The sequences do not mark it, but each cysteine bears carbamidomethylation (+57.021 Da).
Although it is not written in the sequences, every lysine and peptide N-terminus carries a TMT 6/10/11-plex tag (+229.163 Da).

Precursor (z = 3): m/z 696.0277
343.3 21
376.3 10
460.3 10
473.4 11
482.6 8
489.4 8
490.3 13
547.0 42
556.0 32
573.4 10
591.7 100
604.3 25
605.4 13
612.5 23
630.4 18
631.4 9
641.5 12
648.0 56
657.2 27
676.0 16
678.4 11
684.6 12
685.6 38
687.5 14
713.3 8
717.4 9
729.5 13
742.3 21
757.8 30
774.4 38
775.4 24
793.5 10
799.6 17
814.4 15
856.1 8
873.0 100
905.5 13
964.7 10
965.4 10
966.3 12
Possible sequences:
- ALFATETFAMGINM[Oxidation]PAR: 90%
Elemental formula: C90[13C]4H149N22[15N]O26S2
Calculated mass: 2085.0590 Da
Matched intensity: 55%
Cleavages seen: 8 of 16
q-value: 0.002
From protein: Exosome RNA helicase MTR4 (MTREX, P42285)
Peaks accounted for:
m/z 343.3: y(3)
m/z 490.3: y(4)
m/z 604.3: y(5)
m/z 717.4: y(6)
m/z 774.4: y(7)
m/z 905.5: y(8)
m/z 482.6: b(7)^2+
m/z 556.0: b(8)^2+
m/z 591.7: b(9)^2+
m/z 657.2: b(10)^2+
m/z 685.6: b(11)^2+
m/z 742.3: b(12)^2+
m/z 547.0: b(8)-H2O^2+
m/z 648.0: b(10)-H2O^2+
m/z 605.4: y(5) isotope
m/z 775.4: y(7) isotope

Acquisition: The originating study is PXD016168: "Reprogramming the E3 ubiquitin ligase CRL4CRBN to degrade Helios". Source organism: Homo sapiens. The sample: run type: fraction series; strain: Jurkat; material: cells; health: T-cell acute lymphoblastic leukemia cell line; time: 4 hours; tmt channels: vehicle (DMSO) x3, ALV1 1 µM, ALV2 1 µM; fraction: 7. Protein digestion was performed with trypsin. Fragmentation by CID; spectra measured on Orbitrap Fusion Lumos. MS2 resolution: low (0.5 m/z tolerance).